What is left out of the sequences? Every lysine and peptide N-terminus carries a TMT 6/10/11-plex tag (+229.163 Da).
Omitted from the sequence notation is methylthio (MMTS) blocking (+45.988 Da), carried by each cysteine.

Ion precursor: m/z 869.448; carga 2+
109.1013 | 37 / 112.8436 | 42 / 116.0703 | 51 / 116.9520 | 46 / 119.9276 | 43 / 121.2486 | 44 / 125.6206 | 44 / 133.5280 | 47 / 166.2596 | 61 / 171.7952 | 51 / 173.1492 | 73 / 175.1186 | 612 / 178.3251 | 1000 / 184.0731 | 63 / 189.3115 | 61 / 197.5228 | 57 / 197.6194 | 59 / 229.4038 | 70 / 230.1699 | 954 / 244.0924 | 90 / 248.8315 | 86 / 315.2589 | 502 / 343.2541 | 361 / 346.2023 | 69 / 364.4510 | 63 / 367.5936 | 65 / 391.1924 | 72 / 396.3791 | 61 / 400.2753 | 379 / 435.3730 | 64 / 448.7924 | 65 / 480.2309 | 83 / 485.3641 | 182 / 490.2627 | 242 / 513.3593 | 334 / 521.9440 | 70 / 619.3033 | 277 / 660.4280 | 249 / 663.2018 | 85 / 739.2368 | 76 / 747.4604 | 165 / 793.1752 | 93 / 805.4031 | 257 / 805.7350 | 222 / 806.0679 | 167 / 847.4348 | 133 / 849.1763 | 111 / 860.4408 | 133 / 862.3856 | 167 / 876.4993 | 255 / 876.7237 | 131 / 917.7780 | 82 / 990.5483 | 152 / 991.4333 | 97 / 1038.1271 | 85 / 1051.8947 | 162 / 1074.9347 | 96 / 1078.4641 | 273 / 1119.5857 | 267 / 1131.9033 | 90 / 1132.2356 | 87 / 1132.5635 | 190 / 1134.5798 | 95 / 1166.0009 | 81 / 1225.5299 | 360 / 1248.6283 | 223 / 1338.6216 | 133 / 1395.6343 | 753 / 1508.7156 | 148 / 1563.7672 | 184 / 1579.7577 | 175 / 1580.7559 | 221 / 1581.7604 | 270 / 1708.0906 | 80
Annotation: [(175.12, "y1+"), (230.17, "intact tag"), (244.09, "EN internal"), (315.26, "a1+"), (343.25, "b1+"), (391.19, "y3+"), (400.28, "b2+"), (485.36, "a3+"), (490.26, "y4+"), (513.36, "b3+"), (619.30, "y5+"), (660.43, "b4+"), (747.46, "b5+"), (860.44, "p-H2O++"), (862.39, "y7+"), (876.50, "b6+"), (990.55, "b7+"), (991.43, "y8+"), (1078.46, "y9+"), (1119.59, "b8+"), (1225.53, "y10+"), (1248.63, "b9+"), (1338.62, "y11+"), (1395.63, "y12+"), (1563.77, "b12+")]
Interpretation: IGIFSENEEVTDR, probability 0.99
Formula: C72[13C]4H121N18[15N]O27; Intensity explained: 57%; Bond coverage: 11 of 12; Source protein: Sarcoplasmic/endoplasmic reticulum calcium ATPase 1 (Atp2a1, Q8R429); Position in protein: 639-651; Measured neutral mass: 1736.881 Da; Stretches of unproven order: T11-D12

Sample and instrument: Species: Mus musculus. The sample: strain: C57BL/6J; material: quadriceps muscle; extract: TiO2 phosphopeptide enrichment (acetyl-lysine flow-through); sex: male; mixed groups: young, aged, aged + Corylin, pooled reference. Enzyme: trypsin. Source instrument: Orbitrap Fusion Lumos.